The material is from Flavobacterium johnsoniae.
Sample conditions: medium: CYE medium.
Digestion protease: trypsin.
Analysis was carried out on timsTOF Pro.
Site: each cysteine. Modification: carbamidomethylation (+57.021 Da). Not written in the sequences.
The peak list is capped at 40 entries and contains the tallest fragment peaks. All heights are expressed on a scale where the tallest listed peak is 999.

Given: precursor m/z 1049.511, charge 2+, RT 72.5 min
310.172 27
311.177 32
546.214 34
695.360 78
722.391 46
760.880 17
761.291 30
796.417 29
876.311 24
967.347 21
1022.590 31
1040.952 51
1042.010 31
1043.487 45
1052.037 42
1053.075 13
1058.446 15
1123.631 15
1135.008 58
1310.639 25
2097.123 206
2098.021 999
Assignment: MHFETDDVTLLTGQISYK
Conf.: 0.90
Modifications: none
Chemical formula: C93H144N22O31S
Backbone bonds with an ion: 7 of 17
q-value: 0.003
Protein: YaiO beta-barrel domain-containing protein (Fjoh_3923, A5FCY8)
Residues: 280-297
Species: Flavobacterium johnsoniae
Measured neutral mass: 2097.007 Da
Cleavage: one end was not made by the enzyme
Fragment ions:
310.172 27 y2
311.177 32 n/a
546.214 34 n/a
695.360 78 y6
722.391 46 n/a
760.880 17 n/a
761.291 30 b6
796.417 29 y7
876.311 24 b7
967.347 21 n/a
1022.590 31 y9
1040.952 51 n/a
1042.010 31 n/a
1043.487 45 n/a
1052.037 42 n/a
1053.075 13 n/a
1058.446 15 n/a
1123.631 15 y10
1135.008 58 n/a
1310.639 25 n/a
2097.123 206 n/a
2098.021 999 prec